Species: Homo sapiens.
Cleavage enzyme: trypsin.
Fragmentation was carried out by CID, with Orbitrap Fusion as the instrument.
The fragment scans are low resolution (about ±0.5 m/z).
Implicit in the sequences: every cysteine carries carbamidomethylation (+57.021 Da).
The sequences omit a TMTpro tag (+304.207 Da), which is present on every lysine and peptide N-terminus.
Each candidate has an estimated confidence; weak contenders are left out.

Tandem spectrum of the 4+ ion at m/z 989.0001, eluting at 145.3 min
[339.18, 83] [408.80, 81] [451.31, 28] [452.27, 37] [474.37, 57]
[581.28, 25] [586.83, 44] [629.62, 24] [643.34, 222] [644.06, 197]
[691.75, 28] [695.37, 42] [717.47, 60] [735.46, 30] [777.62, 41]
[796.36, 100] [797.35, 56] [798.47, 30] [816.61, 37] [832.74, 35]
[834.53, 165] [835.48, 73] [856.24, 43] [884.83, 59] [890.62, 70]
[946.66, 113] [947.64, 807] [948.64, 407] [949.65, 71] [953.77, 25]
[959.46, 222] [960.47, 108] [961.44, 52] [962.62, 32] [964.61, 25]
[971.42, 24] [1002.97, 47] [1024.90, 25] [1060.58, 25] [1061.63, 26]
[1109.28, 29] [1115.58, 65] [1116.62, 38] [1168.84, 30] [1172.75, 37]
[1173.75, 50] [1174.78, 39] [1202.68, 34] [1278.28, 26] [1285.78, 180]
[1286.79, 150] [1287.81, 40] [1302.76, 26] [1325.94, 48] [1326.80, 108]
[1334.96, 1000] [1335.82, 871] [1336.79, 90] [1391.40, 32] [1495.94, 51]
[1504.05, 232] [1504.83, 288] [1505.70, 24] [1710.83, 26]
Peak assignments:
| m/z | ion |
|---|---|
| 452.27 | y4 |
| 581.28 | y5 +E |
| 695.37 | y6 +N |
| 796.36 | y7 +T |
| 959.46 | y8 +Y |
| 1115.58 | y10 +GV |
| 1202.68 | y11 +S |
| 1334.96 | y24²⁺ |
| 1391.40 | y25²⁺ +I |
| 1504.05 | y27²⁺ +PQ |
| 1710.83 | y31²⁺ |
| 735.46 | b4 |
| 834.53 | b5 +V |
| 947.64 | b6 +I |
| 1172.75 | b8 +PQ |
| 1285.78 | b9 +I |
| 643.34 | b9²⁺ |
| 1060.58 | b17²⁺ |
| 717.47 | b4-H2O |
| 816.61 | b5-H2O |
| 797.35 | y7 M+1 |
| 835.48 | b5 M+1 |
| 948.64 | b6 M+1 |
| 960.47 | y8 M+1 |
| 1116.62 | y10 M+1 |
| 1286.79 | b9 M+1 |
Interpretation: DITTVIPQIPPDNANIIECIDNSGVYTNEYGGR 0.90
Mods: only the fixed ones
Molecular formula: C165[13C]7H271N43[15N]2O59S
Monoisotopic mass: 3951.9485 Da
Error: +5.8 ppm
Intensity explained: 59%
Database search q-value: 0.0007
Organism: Homo sapiens
Precursor neutral mass: 3951.971 Da
Order not fixed by the main ion series: D1-I2, P7-Q8, P10-I17, E18-N22, G24-V25, Y30-R33